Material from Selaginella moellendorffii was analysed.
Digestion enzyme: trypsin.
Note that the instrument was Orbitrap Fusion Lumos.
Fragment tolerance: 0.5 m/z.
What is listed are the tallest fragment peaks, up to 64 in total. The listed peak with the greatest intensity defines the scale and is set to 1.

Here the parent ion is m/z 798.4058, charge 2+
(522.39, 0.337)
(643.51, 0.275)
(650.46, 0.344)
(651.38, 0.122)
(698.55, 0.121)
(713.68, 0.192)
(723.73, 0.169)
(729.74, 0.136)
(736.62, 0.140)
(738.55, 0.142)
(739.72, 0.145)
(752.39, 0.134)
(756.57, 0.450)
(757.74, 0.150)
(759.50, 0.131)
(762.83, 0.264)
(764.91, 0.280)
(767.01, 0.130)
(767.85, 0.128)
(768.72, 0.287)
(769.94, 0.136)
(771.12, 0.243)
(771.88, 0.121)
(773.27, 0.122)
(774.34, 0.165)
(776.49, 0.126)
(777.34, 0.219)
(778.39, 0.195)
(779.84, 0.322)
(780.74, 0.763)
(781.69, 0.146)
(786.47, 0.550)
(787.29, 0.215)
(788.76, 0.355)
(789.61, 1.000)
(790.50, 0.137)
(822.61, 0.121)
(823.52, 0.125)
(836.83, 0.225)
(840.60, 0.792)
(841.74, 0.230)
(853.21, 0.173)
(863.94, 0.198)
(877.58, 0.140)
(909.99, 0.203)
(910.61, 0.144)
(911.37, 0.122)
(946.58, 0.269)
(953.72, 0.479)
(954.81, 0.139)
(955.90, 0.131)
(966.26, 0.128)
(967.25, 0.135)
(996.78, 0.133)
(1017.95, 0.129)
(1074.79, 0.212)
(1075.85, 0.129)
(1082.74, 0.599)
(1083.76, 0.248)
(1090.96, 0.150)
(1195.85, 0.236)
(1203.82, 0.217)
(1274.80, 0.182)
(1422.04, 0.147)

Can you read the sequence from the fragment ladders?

Precursor m/z 798.4058, charge 2+, neutral mass 1594.797 Da.

From a start of water plus a proton (19.018), the y ions read from the C-terminal end:
y? 522.39: +503.37 = residues not identified by this step
y? 650.46: +128.07 = K/Q
y? 840.60: +190.14 = maybe C + S; order not shown
y? 953.72: +113.12 = L/I
y? 1082.74: +129.02 = E
y? 1195.85: +113.11 = L/I
From the last y ion to the intact peptide (MH+): 399.95 = residues not identified by this step

From the N-terminus, the b series, with one proton (1.007) as its origin:
b? 643.51: +642.50 = residues not identified by this step
b? 756.57: +113.06 = L/I
b? 946.58: +190.01 = maybe C + S; order not shown
b? 1074.79: +128.21 = K/Q
b? 1203.82: +129.03 = E
b? 1274.80: +70.98 = A
b? 1422.04: +147.24 = F
Delta mass, final b ion to full peptide (MH+ minus water): 155.75 = R

Result: [gap 399.95]LEL[gap 190.01](K/Q)EAFR, incomplete where a mass is shown. L = Leu or Ile.

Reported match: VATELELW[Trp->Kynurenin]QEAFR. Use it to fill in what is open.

- VATE: calculated 400.196, observed 399.95
- W[Trp->Kynurenin]: calculated 190.074, observed 190.01
The peptide's calculated mass is 1594.799 Da.

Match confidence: probable
Assigned peaks:
522.39: y4+
643.51: b6+
650.46: y5+
651.38: y5+ iso1
713.68: y11++
738.55: b7-H2O+
756.57: b7+
757.74: b7+ iso1
789.61: p-H2O++
822.61: y6-H2O+
823.52: y6-NH3+
840.60: y6+
841.74: y6+ iso1
946.58: b8+
953.72: y7+
954.81: y7+ iso1
1074.79: b9+
1075.85: b9+ iso1
1082.74: y8+
1083.76: y8+ iso1
1195.85: y9+
1203.82: b10+
1274.80: b11+
1422.04: b12+